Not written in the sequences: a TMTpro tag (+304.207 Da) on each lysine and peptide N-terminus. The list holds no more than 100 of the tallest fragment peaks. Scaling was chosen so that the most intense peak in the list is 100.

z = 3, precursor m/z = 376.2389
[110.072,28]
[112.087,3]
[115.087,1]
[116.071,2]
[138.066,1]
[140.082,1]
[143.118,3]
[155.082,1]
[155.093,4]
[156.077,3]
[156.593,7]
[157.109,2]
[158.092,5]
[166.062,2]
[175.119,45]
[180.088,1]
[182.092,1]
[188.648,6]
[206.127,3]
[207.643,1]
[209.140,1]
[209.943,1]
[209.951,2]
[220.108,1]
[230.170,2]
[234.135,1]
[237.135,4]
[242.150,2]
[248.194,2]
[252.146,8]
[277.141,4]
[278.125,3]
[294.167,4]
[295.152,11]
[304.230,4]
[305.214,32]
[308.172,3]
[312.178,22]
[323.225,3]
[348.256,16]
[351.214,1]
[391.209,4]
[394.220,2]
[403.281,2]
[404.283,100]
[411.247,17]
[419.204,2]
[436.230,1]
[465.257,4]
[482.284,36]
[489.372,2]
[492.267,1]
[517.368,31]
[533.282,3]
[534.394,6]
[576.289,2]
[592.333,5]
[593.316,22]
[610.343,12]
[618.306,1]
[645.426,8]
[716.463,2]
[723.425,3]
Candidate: VLQAVHR
How sure: 0.98
Molecular formula: C44[13C]7H88N14[15N]2O12; Calculated mass: 1125.6943 Da; Taxon: Homo sapiens; Order taken from the database: none
Ion assignments: y1 175.12 | y2 312.18 | y2^2 156.59 | y3 411.25 | y3^2 206.13 | y4 482.28 | y5 610.34 | y6 723.43 | b1 404.28 | b2 517.37 | b3 645.43 | b4 716.46 | y1-18 157.11 | y1-17 158.09 | y2-18 294.17 | y2-17 295.15 | y3-17 394.22 | y4-17 465.26 | y5-17 593.32 | a2 489.37 | internal-VH-28 209.14 | internal-VH 237.14 | internal-LQ 242.15 | internal-AVH 308.17 | internal-QAVH 436.23 | immonium H 110.07 | immonium R-17 112.09 | cleaved tag 305.21

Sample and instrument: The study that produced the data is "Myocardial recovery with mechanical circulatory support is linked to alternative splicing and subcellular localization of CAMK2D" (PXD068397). Taxon: Homo sapiens. The study seeks molecular signatures of myocardial recovery (reverse remodeling) after left ventricular assist device support in heart failure. Paired pre- and post-LVAD myocardial samples from responders and non-responders, plus non-failing control hearts, were profiled by RNA-seq and TMT proteomics and phosphoproteomics, with follow-up in rodent cardiomyocytes and engineered heart tissues. Digest: trypsin. Spectra from Q Exactive HF-X. The software merged each recognised isotope cluster into one peak at charge 1.